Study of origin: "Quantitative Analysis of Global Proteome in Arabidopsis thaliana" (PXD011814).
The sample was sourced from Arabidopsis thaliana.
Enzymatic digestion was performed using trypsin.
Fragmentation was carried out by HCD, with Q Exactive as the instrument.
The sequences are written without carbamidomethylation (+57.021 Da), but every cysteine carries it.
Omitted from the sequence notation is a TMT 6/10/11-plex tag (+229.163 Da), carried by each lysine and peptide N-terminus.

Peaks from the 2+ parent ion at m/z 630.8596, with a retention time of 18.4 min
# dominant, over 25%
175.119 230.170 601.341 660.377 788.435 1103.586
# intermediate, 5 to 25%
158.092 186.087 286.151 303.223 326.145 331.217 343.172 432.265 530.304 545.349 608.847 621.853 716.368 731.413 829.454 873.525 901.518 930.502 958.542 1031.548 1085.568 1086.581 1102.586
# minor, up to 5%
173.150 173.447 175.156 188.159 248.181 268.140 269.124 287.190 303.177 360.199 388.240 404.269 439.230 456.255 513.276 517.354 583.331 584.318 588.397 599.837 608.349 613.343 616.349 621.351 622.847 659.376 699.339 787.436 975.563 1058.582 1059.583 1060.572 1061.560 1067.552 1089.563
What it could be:
  TTIDAGLGQR	99%
PTMs: only the fixed ones
Chemical formula: C50[13C]4H94N15[15N]O18
Calculated monoisotopic mass: 1259.7037 Da
Precursor mass error: +0.8 ppm
Matched intensity: 68%
Stretches of unproven order: none
Fragment annotation: y1 (175.119); y2 (303.177); y3 (360.199); y5 (530.304); y6 (601.341); y7 (716.368); y8 (829.454); y9 (930.502); b1 (331.217); b2 (432.265); b3 (545.349); b4 (660.377); b5 (731.413); b6 (788.435); b7 (901.518); b8 (958.542); y1-NH3 (158.092); y2-NH3 (286.151); y3-NH3 (343.172); y4-NH3 (456.255); y5-NH3 (513.276); y6-NH3 (584.318); y7-NH3 (699.339); a1 (303.223); a2 (404.269); a3 (517.354); a7 (873.525); p-H2O++ (621.853); GQ internal (186.087); cleaved tag (230.170)